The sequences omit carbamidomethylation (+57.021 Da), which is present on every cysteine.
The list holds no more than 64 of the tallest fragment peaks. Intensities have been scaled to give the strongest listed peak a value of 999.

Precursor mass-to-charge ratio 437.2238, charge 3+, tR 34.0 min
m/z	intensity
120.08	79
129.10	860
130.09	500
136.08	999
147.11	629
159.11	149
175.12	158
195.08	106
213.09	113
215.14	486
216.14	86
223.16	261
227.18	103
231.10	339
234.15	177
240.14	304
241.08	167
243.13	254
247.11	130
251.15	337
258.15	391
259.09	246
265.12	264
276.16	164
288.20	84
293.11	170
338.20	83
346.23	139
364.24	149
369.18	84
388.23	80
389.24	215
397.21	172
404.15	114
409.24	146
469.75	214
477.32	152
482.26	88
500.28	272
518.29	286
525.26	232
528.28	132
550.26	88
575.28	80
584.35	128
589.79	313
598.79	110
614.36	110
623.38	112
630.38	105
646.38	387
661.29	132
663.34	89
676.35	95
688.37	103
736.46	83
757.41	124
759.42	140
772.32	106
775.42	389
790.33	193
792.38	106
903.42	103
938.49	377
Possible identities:
- IEEYEKELEK (prob. 99%)
Cleavages seen: 9 of 9
Measured neutral mass: 1308.650 Da
Residues whose order the peaks leave open: none
Peak labels:
imm. Y: 136.08
y1-H2O: 129.10
y1: 147.11
y1-NH3: 130.09
a2: 215.14
y2-H2O: 258.15
y6: 775.42
y5: 646.38
y7: 938.49
EE-CO internal: 231.10
y9-H2O 2+: 589.79
y4: 518.29
y4-H2O: 500.28
EY-CO internal: 265.12
b2: 243.13
EE internal: 259.09
y8-H2O 2+: 525.26
y3: 389.24
y7 2+: 469.75
EY internal: 293.11
EE-H2O internal: 241.08
y2: 276.16
y6-H2O: 757.41
y9 2+: 598.79
b6: 792.38
b7-H2O: 903.42
EYEK internal: 550.26

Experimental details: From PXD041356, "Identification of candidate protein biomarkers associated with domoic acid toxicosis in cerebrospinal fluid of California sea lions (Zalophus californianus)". Taxon: Zalophus californianus. Recorded for this sample: material: cerebrospinal fluid; setting: stranded animals in rehabilitation, collected post-mortem. Enzyme: trypsin. MS instrument: Orbitrap Fusion Lumos.